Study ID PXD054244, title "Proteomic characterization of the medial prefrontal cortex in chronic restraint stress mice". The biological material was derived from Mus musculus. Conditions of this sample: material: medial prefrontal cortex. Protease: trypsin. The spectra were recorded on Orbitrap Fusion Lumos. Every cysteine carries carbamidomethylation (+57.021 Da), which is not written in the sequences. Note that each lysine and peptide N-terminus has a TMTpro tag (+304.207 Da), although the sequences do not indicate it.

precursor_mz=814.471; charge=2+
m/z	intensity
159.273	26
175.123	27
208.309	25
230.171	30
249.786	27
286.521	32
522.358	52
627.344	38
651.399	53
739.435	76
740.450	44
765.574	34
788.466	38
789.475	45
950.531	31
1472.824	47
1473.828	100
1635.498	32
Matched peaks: 522.358 = y2 +AK | 651.399 = y3 +E | 788.466 = y4 +H | 739.435 = b4
Interpretation: GTYLTHEAK
ID confidence: confident, 99%
Could also be: none
PTMs: only the fixed ones | Chemical formula: C61[13C]14H120N14[15N]4O21 | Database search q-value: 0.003 | Measured neutral mass: 1626.927 Da | Residues whose order the peaks leave open: G1-L4, A8-K9